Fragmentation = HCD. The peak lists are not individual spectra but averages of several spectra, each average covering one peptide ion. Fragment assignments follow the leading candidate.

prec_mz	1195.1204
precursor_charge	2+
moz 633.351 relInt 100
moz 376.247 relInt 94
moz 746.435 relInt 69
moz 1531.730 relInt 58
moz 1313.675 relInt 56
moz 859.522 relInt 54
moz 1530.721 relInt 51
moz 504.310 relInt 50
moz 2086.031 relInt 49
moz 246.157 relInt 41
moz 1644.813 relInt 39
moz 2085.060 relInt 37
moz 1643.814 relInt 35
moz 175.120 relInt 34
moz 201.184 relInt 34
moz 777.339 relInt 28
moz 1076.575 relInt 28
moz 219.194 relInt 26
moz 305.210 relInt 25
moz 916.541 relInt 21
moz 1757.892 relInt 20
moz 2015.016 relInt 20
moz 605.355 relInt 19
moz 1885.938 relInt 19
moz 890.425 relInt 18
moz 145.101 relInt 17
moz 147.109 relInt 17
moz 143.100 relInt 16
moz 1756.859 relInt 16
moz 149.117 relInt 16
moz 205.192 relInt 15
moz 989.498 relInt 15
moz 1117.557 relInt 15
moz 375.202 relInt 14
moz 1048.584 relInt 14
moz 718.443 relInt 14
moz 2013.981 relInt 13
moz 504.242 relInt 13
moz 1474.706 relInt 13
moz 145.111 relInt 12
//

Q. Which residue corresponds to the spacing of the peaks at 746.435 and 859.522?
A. That is a gap of 113.087, so it matches leucine or isoleucine (L/I) (residue mass 113.084).

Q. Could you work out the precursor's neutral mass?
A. 2388.226 Da = 2 × (m/z − 1.00728).

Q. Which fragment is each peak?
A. y1 = 175.120 | y2 = 246.157 | y3 = 375.202 | y4 = 504.242 | y7 = 777.339 | y8 = 890.425 | y9 = 989.498 | y10 = 1117.557 | y12 = 1313.675 | y14 = 1530.721 | y15 = 1643.814 | y18 = 2013.981 | b1 = 376.247 | b2 = 504.310 | b3 = 633.351 | b4 = 746.435 | b5 = 859.522 | b6 = 916.541 | b7 = 1076.575 | a3 = 605.355 | a4 = 718.443 | a7 = 1048.584 | whole tag = 305.210 | y14 13C = 1531.730 | y15 13C = 1644.813 | y18 13C = 2015.016

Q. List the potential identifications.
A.
1) (+304.21)-AQEILGC(+57.02)PVQVISGEEEAR - 99%